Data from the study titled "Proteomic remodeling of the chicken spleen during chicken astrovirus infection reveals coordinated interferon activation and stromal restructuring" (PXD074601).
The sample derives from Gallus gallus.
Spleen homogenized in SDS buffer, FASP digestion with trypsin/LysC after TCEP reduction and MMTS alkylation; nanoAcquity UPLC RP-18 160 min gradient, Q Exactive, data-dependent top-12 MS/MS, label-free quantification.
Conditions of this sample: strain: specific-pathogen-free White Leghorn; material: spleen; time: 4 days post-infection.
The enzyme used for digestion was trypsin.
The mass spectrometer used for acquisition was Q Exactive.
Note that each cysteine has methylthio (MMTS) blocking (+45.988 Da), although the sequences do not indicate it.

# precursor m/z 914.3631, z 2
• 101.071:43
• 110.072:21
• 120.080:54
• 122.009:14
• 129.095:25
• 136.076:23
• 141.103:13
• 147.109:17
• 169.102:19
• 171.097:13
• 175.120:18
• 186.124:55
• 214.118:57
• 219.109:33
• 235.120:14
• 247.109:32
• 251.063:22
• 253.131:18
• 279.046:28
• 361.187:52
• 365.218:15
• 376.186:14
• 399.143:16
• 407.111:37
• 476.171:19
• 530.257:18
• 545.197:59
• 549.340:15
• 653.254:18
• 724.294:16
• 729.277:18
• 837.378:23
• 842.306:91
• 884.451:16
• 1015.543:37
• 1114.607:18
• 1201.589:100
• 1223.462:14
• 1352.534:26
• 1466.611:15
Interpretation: CEQCAPGYYGDAIFAK
How sure: 90%
Molecular formula: C79H114N18O24S4; Calculated monoisotopic mass: 1826.7136 Da; Precursor mass error: -1.1 ppm; Intensity explained: 28%; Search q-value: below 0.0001; Organism: Gallus gallus; Residues the ladder does not order: C1-E2, Q3-A5, P6-Y8, Y9-D11, A12-I13, F14-K16
Fragment matches:
- Q immonium, 101.07
- F immonium, 120.08
- a1, 122.01
- Y immonium, 136.08
- b2, 279.05
- y3, 365.22
- y5, 549.34
- int. PGYYGD, 653.25
- y8, 884.45
- y11, 1201.59